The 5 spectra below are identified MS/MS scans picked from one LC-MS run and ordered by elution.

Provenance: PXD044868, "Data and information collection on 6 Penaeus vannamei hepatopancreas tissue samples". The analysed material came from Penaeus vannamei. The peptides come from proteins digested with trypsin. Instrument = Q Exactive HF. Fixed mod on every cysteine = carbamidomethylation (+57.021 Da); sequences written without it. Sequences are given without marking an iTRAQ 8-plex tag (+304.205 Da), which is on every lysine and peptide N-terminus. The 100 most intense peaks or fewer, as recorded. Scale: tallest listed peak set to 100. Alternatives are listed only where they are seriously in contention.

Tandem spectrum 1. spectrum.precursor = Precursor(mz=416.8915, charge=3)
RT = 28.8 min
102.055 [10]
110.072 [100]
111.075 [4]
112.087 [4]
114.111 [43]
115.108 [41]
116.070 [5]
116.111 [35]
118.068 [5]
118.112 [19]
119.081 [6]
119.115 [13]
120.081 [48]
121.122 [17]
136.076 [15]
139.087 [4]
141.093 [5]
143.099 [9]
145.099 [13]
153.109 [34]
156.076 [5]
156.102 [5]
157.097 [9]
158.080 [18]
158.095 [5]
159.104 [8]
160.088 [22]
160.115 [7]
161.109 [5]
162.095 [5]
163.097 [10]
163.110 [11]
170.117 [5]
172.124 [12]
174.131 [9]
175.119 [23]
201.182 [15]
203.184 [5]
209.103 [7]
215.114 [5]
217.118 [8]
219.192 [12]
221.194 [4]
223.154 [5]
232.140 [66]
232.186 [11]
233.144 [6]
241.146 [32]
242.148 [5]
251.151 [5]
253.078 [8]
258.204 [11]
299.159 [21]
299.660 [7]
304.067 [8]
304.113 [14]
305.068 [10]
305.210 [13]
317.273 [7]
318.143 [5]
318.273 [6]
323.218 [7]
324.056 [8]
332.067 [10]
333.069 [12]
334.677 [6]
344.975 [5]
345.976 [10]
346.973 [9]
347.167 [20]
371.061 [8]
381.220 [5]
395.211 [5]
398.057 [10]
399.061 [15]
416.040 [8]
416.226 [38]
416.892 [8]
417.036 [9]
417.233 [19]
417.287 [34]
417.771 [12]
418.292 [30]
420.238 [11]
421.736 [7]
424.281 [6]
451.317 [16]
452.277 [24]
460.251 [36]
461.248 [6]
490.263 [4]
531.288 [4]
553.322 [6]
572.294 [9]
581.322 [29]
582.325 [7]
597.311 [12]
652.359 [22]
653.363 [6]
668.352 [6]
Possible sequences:
* FEAHLDGR, high
Mods: only the fixed ones
Chemical formula: C48[13C]7H85N16[15N]O16
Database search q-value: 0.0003
Residues the ladder does not order: none
Labelled peaks: 102.055 E immonium | 110.072 H immonium | 111.075 H immonium M+1 | 112.087 R-NH3 immonium | 114.111 tag reporter | 115.108 tag reporter | 116.111 tag reporter | 118.112 tag reporter | 119.115 tag reporter | 121.122 tag reporter | 158.095 y1-NH3 | 175.119 y1 | 215.114 y2-NH3 | 232.140 y2 | 233.144 y2 M+1 | 299.159 y5²⁺ | 299.660 y5²⁺ M+1 | 305.210 whole tag | 334.677 y6²⁺ | 347.167 y3 | 395.211 b4²⁺ | 416.892 p³⁺ | 424.281 a1 | 452.277 b1 | 460.251 y4 | 553.322 a2 | 581.322 b2 | 582.325 b2 M+1 | 597.311 y5 | 652.359 b3 | 653.363 b3 M+1 | 668.352 y6

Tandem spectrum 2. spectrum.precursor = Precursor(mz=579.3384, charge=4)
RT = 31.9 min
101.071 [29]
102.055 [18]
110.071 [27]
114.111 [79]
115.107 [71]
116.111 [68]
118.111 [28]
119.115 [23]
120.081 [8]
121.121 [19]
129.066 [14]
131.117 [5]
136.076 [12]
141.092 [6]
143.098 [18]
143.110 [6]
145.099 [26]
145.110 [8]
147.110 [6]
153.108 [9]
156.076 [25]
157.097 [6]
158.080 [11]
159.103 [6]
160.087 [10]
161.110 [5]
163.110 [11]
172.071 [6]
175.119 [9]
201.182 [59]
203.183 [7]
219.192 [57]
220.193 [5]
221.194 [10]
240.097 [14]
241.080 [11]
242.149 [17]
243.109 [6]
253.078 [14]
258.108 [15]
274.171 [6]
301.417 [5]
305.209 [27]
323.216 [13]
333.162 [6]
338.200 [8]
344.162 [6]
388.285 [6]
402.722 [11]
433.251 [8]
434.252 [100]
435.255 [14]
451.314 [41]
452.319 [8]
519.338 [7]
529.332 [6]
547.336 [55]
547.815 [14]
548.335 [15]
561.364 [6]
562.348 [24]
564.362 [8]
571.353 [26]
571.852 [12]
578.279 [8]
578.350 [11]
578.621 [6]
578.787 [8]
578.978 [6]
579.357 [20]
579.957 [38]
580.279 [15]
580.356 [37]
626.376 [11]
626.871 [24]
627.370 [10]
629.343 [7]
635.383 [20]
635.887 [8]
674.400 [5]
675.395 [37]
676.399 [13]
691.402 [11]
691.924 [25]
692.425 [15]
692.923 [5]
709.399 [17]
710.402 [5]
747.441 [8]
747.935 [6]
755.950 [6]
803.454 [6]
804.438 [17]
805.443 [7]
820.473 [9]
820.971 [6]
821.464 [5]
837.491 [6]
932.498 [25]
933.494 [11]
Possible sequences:
* ELQEQLQKEEK, high
Mods: only the fixed ones
Chemical formula: C80[13C]21H172N25[15N]3O32
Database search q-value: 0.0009
Residues the ladder does not order: none
Labelled peaks: 101.071 Q immonium | 102.055 E immonium | 114.111 tag reporter | 115.107 tag reporter | 116.111 tag reporter | 118.111 tag reporter | 119.115 tag reporter | 121.121 tag reporter | 240.097 int. QE-H2O | 242.149 int. LQ | 258.108 int. QE | 305.209 whole tag | 434.252 b1 | 435.255 b1 M+1 | 451.314 y1 | 452.319 y1 M+1 | 519.338 a2 | 529.332 b2-H2O | 547.336 b2 | 548.335 b2 M+1 | 561.364 int. QK | 562.348 y2-H2O | 571.353 y4²⁺ | 571.852 y4²⁺ M+1 | 626.376 y5-H2O²⁺ | 626.871 y5-NH3²⁺ | 627.370 y5-NH3²⁺ M+1 | 635.383 y5²⁺ | 635.887 y5²⁺ M+1 | 675.395 b3 | 676.399 b3 M+1 | 691.924 y6²⁺ | 692.425 y6²⁺ M+1 | 692.923 y6²⁺ M+2 | 709.399 y3 | 710.402 y3 M+1 | 747.441 y7-NH3²⁺ | 755.950 y7²⁺ | 804.438 b4 | 805.443 b4 M+1 | 820.473 y8²⁺ | 820.971 y8²⁺ M+1 | 932.498 b5 | 933.494 b5 M+1

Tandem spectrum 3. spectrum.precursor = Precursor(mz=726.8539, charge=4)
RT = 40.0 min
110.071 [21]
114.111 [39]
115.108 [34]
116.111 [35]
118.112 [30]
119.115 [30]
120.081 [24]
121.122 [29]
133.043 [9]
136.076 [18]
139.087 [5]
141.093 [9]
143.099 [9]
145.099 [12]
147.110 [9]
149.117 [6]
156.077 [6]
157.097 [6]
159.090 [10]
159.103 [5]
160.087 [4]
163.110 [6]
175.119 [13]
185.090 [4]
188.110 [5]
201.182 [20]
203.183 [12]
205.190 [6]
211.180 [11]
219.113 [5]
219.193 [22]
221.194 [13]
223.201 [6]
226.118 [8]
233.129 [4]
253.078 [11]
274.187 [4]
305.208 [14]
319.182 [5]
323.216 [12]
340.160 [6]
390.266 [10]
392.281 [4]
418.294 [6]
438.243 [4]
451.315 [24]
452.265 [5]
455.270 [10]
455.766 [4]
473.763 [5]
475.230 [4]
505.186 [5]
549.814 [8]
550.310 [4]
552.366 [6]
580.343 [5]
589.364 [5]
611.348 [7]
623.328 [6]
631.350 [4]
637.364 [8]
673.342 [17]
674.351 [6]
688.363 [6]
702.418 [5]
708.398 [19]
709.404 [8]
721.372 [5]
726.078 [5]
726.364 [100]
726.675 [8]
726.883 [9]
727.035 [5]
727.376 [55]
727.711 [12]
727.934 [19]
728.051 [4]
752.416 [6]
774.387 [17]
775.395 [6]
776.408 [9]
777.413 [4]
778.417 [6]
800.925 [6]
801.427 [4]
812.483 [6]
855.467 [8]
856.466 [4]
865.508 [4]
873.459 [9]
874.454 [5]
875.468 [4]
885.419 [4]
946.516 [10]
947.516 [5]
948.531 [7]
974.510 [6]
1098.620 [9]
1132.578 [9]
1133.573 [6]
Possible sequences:
* FQGAFCCEPQNYPDAINHK, high
Mods: only the fixed ones
Chemical formula: C114[13C]14H190N34[15N]2O37S2
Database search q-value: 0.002
Residues the ladder does not order: F1-Q2, C6-E8, P9-Q10, P13-I16, N17-H18
Labelled peaks: 110.071 H immonium | 114.111 tag reporter | 115.108 tag reporter | 116.111 tag reporter | 118.112 tag reporter | 119.115 tag reporter | 121.122 tag reporter | 133.043 C(cam) immonium | 136.076 Y immonium | 340.160 int. PQN | 451.315 y1 | 549.814 y7²⁺ | 550.310 y7²⁺ M+1 | 580.343 b2 | 631.350 y8²⁺ | 637.364 b3 | 688.363 y9²⁺ | 702.418 y3 | 708.398 b4 | 709.404 b4 M+1 | 800.925 y11²⁺ | 801.427 y11²⁺ M+1 | 855.467 b5 | 856.466 b5 M+1 | 1098.620 y7

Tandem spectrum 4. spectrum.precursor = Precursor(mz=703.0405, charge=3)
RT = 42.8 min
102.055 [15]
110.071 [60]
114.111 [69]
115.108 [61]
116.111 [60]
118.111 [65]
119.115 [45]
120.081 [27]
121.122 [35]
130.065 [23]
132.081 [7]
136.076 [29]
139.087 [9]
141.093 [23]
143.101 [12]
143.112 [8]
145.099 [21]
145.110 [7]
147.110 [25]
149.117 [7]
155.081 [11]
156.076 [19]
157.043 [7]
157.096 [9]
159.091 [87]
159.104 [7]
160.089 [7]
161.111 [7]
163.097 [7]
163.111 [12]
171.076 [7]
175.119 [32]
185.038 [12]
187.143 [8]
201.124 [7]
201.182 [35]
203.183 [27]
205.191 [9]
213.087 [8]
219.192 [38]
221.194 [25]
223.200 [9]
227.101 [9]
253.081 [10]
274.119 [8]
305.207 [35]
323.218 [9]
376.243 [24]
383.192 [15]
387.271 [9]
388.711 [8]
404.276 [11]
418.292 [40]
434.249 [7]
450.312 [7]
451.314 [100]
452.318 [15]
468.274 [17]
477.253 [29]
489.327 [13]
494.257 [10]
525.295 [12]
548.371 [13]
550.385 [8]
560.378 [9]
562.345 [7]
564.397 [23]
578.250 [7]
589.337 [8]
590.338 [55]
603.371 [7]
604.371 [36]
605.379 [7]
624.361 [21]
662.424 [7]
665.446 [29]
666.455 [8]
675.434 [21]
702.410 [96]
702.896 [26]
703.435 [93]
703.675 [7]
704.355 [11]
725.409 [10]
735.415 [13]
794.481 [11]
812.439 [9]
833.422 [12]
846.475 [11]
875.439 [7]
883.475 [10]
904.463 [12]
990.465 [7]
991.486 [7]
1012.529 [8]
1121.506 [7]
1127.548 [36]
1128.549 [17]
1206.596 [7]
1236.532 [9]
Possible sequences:
* YGVTSAEDWETIK, high
Mods: only the fixed ones
Chemical formula: C81[13C]14H147N21[15N]2O30
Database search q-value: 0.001
Residues the ladder does not order: none
Labelled peaks: 102.055 E immonium | 114.111 tag reporter | 115.108 tag reporter | 116.111 tag reporter | 118.111 tag reporter | 119.115 tag reporter | 121.122 tag reporter | 136.076 Y immonium | 159.091 W immonium | 451.314 y1 | 452.318 y1 M+1 | 468.274 b1 | 525.295 b2 | 564.397 y2 | 624.361 b3 | 665.446 y3 | 666.455 y3 M+1 | 725.409 b4 | 794.481 y4 | 812.439 b5 | 883.475 b6 | 1012.529 b7 | 1127.548 b8 | 1128.549 b8 M+1

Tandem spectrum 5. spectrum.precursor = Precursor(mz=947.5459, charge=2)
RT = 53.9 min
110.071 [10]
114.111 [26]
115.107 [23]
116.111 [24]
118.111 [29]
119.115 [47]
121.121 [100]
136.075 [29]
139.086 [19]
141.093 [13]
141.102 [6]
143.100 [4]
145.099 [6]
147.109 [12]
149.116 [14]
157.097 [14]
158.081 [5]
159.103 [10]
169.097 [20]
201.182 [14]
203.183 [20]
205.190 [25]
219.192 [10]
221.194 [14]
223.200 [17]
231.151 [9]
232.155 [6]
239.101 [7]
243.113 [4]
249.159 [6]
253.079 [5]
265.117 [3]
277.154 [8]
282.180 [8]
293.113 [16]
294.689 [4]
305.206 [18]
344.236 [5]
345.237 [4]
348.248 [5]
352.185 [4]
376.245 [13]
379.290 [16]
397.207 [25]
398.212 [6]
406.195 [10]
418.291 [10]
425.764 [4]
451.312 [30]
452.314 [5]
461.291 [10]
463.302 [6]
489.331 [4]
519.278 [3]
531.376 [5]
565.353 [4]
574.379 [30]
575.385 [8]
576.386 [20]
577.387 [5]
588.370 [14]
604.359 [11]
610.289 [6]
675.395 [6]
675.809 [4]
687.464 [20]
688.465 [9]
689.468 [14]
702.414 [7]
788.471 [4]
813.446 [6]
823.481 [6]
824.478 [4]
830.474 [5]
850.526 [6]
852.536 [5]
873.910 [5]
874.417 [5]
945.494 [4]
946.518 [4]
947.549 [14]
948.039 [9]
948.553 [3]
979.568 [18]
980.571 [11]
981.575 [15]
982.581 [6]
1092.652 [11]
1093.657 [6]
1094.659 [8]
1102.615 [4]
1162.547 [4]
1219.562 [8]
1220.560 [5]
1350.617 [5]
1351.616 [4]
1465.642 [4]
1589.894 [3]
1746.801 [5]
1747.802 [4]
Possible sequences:
* ALDALENALNNK, fairly high
Mods: only the fixed ones
Chemical formula: C68[13C]14H140N22[15N]2O26
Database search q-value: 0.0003
Residues the ladder does not order: E6-A8, L9-N10
Labelled peaks: 114.111 tag reporter | 115.107 tag reporter | 116.111 tag reporter | 118.111 tag reporter | 119.115 tag reporter | 121.121 tag reporter | 348.248 a1 | 376.245 b1 | 451.312 y1 | 452.314 y1 M+1 | 489.331 b2 | 565.353 y2 | 604.359 b3 | 675.395 b4 | 788.471 b5 | 1102.615 b8